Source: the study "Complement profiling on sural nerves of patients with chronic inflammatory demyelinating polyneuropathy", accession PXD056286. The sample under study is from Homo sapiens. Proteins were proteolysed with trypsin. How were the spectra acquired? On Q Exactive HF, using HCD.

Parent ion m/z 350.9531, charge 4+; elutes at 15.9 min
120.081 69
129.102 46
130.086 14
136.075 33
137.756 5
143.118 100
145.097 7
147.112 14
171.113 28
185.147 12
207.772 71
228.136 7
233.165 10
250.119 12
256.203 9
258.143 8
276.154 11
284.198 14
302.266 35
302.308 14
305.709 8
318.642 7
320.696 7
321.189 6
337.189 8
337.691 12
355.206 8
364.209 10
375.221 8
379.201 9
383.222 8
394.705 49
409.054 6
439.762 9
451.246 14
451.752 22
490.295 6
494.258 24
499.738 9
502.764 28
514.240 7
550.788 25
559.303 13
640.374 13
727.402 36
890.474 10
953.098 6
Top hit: IGIINYSHKVEK
Reliability: very strong, 99%
Runners-up: none close
PTMs: none; Elemental formula: C64H105N17O18; Mass error: +0.7 ppm; Bond coverage: 9 of 11; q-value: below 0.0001; Observed mass: 1399.783 Da; Residues the ladder does not order: I1-G2, H8-K9
Identified fragments: y1-18 (129.102) | y1-17 (130.086) | imm Y (136.075) | a2 (143.118) | y1 (147.112) | b2 (171.113) | internal-IN (228.136) | a3 (256.203) | y2-18 (258.143) | y2 (276.154) | b3 (284.198) | y5^2 (320.696) | y6-18^2 (355.206) | y6^2 (364.209) | y3 (375.221) | y8^2 (502.764) | y9-17^2 (550.788) | y9^2 (559.303) | y5 (640.374) | y6 (727.402) | y7 (890.474)